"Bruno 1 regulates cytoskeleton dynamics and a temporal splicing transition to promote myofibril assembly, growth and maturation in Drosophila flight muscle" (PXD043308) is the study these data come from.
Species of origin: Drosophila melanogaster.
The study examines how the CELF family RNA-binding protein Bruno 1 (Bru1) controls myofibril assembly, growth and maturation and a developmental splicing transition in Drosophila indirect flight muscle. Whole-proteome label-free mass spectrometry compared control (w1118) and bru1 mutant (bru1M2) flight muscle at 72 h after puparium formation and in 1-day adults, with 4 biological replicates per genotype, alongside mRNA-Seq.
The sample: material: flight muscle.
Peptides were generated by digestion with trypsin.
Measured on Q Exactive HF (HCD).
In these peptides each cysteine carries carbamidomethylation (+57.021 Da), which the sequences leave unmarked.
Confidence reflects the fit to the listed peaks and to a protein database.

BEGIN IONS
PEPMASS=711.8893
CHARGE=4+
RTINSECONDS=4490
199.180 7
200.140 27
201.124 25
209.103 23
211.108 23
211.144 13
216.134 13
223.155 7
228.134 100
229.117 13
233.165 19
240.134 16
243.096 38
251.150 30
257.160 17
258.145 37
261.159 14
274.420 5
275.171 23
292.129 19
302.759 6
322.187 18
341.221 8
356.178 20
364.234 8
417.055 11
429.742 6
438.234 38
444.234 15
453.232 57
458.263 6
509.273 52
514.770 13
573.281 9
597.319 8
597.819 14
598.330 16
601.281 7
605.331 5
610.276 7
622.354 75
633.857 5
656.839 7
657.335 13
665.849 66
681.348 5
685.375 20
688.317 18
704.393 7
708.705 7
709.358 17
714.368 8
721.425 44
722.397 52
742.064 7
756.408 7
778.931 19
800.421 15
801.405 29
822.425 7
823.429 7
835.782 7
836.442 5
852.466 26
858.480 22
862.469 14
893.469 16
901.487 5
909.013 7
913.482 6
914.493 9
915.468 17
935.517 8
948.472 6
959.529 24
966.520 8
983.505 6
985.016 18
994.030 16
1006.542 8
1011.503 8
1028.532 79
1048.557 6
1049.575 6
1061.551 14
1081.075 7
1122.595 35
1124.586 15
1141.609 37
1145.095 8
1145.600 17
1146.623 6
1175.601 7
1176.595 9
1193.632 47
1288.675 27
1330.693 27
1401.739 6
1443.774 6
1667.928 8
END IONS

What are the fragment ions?
* 275.171 = y(2) +QK
* 438.234 = y(3) +Y
* 509.273 = y(4) +A
* 622.354 = y(5) +L
* 721.425 = y(6) +V
* 858.480 = y(7) +H
* 429.742 = y(7) 2+
* 959.529 = y(8) +T
* 1122.595 = y(9) +Y
* 1193.632 = y(10) +A
* 597.319 = y(10) 2+
* 1330.693 = y(11) +H
* 665.849 = y(11) 2+
* 444.234 = y(11) 3+
* 1443.774 = y(12) +L
* 722.397 = y(12) 2+
* 778.931 = y(13) 2+ +I
* 852.466 = y(14) 2+ +F
* 909.013 = y(15) 2+ +L
* 966.520 = y(16) 2+ +D
* 1145.095 = y(19) 2+ +EDL
* 228.134 = b(2) +LN
* 341.221 = b(3) +L
* 800.421 = b(7)
* 1028.532 = b(9) +LD
* 514.770 = b(9) 2+
* 1141.609 = b(10) +L
* 1288.675 = b(11) +F
* 994.030 = b(17) 2+
* 708.705 = b(18) 3+ +H
* 257.160 = y(2)-H2O
* 258.145 = y(2)-NH3
* 605.331 = y(5)-NH3
* 704.393 = y(6)-NH3
* 1176.595 = y(10)-NH3
* 656.839 = y(11)-H2O 2+
* 657.335 = y(11)-NH3 2+
* 211.108 = b(2)-NH3
* 1011.503 = b(9)-NH3
* 1124.586 = b(10)-NH3
* 985.016 = b(17)-H2O 2+
* 200.140 = a(2)
* 201.124 = internal LS
* 209.103 = internal HA
* 216.134 = internal SK
* 223.155 = internal LH-CO
* 229.117 = internal DL
* 233.165 = internal LF-CO
* 251.150 = internal LH
* 261.159 = internal LF
* 292.129 = internal YQ
* 322.187 = internal LHA
* 364.234 = internal ILH
* 458.263 = internal LSKE
* 1145.600 = y(19) 2+ iso1

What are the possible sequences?
LNLSKEDLDLFILHAYTHVLAYQK
Match confidence: confident